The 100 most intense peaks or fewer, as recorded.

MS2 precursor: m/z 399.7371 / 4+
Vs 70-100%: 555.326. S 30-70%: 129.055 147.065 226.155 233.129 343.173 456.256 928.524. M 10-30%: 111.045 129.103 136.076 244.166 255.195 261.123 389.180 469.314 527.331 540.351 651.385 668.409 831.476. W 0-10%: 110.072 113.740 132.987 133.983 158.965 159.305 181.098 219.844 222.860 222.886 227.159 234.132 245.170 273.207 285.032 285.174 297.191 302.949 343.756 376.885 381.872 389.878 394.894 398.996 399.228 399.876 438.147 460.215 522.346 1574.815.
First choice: RADLVIPYQAPKPK [99%]
Formula: C74H122N20O19
Calculated monoisotopic mass: 1594.9195 Da
Precursor error: -0.1 ppm
Intensity explained: 74%
Cleavages seen: 9 of 13
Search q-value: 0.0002
From protein: Uncharacterized protein (BJF96_g8727, A0A2J8F1Q5)
Measured neutral mass: 1594.919 Da
Peak assignments: 244.166 = y2 | 469.314 = y4 | 540.351 = y5 | 831.476 = y7 | 343.173 = b3 | 456.256 = b4 | 555.326 = b5 | 668.409 = b6 | 928.524 = b8 | 129.103 = y1-H2O | 226.155 = y2-H2O | 651.385 = b6-NH3 | 527.331 = a5 | 233.129 = internal PY-CO | 261.123 = internal PY | 297.191 = internal APK | 389.180 = internal PYQ | 399.228 = internal ADLV | 136.076 = immonium Y | 227.159 = y2-H2O M+1 | 234.132 = internal PY-CO M+1 | 245.170 = y2 M+1

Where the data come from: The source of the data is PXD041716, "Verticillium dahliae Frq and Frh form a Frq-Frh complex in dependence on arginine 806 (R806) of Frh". Organism of origin: Verticillium dahliae JR2. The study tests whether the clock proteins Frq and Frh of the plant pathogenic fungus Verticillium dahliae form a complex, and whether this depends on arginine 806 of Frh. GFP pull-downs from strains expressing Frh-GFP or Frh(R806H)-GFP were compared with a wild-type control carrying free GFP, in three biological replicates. Protein cleavage by trypsin. The measurements were made on Q Exactive HF. Charge deconvolution was applied to those fragments whose charge was readable.